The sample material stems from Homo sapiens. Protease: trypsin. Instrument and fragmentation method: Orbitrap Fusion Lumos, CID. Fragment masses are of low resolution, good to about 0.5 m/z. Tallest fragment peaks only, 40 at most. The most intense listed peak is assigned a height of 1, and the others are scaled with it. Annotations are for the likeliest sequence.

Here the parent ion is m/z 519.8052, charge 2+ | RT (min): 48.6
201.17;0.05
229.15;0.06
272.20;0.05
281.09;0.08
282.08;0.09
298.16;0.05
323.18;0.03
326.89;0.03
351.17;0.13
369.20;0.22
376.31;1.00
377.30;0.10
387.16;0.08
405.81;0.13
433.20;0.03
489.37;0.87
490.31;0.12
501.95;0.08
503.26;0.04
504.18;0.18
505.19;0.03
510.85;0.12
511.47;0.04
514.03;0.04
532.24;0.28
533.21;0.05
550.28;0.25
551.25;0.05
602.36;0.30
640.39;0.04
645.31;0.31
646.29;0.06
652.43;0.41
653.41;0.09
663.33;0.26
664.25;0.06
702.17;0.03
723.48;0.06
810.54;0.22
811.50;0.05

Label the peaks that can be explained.
376.31,y1 +K[+229.1629]
489.37,y2 +I
652.43,y3 +Y
723.48,y4 +A
810.54,y5 +S
405.81,y5^2+
229.15,b2 +EV
387.16,b4 +SA
550.28,b5 +Y
663.33,b6 +I
298.16,b3-H2O
369.20,b4-H2O
532.24,b5-H2O
645.31,b6-H2O
201.17,a2
510.85,parent-H2O^2+
377.30,y1 M+1
490.31,y2 M+1
533.21,b5-H2O M+1
551.25,b5 M+1
646.29,b6-H2O M+1
653.41,y3 M+1
664.25,b6 M+1
811.50,y5 M+1

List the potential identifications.
EVSAYIK[+229.1629]
Certainty: secure
Other possibilities: n/a

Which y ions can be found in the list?
y1, y2, y3, y4 and y5.

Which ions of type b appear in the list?
b2, b4, b5 and b6.

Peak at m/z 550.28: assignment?
m/z 550.28: b5, the first 5 residues (EVSAY), charge 1+.